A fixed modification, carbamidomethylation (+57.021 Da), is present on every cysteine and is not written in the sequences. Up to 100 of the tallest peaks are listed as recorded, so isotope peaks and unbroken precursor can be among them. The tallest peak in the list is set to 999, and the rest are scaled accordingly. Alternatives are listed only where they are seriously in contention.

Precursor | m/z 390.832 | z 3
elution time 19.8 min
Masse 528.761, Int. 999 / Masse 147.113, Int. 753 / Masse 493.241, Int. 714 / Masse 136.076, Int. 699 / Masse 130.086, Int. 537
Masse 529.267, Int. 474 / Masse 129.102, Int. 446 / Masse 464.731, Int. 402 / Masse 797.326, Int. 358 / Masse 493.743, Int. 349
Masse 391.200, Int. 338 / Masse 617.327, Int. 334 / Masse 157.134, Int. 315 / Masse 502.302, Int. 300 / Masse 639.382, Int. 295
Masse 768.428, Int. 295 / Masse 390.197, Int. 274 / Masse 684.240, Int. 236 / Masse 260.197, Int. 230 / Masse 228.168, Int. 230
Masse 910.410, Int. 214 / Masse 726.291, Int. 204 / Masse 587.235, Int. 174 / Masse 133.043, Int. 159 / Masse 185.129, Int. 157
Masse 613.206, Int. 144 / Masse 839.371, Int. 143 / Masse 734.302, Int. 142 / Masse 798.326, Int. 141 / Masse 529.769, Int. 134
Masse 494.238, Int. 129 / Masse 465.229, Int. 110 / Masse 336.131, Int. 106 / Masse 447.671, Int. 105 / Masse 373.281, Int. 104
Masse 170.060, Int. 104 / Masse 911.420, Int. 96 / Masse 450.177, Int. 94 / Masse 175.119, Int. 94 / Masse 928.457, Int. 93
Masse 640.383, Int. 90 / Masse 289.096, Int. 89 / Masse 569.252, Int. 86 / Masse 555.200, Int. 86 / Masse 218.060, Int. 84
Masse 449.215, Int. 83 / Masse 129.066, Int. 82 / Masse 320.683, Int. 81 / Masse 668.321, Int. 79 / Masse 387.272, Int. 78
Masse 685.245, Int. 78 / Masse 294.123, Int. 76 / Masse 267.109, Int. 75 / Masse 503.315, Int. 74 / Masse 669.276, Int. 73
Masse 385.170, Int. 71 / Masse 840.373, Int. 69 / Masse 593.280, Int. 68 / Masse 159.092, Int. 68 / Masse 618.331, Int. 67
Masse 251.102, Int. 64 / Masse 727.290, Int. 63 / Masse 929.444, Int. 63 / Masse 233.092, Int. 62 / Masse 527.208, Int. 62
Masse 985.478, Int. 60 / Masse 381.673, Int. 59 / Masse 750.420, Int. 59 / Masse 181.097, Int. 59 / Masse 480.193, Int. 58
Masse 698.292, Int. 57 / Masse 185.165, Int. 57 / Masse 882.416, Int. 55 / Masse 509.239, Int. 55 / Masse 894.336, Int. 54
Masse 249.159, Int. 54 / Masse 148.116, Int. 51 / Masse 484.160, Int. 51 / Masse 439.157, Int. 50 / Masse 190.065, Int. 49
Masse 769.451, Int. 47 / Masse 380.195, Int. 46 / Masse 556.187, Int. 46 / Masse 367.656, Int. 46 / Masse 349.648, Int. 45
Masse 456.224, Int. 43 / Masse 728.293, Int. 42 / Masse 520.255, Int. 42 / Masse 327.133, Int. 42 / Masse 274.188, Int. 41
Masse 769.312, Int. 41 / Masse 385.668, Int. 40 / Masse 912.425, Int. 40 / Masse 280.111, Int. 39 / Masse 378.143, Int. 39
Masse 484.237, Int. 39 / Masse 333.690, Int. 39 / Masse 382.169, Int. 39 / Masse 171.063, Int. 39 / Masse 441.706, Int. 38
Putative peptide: LYCFHCDR (70%)
Measured neutral mass: 1169.474 Da
Labelled peaks: 175.119 = y1 +R, 450.177 = y3 +CD, 587.235 = y4 +H, 294.123 = y4++, 734.302 = y5 +F, 367.656 = y5++, 894.336 = y6 +C, 447.671 = y6++, 439.157 = y6-NH3++, 249.159 = a2, 133.043 = immonium C(cam), 136.076 = immonium Y

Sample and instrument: Sample species: Equus caballus. Conditions of this sample: material: spermatozoa (semen pellet). Proteins were cut into peptides with trypsin. The mass spectrometer used was Q Exactive HF, with HCD as the fragmentation method.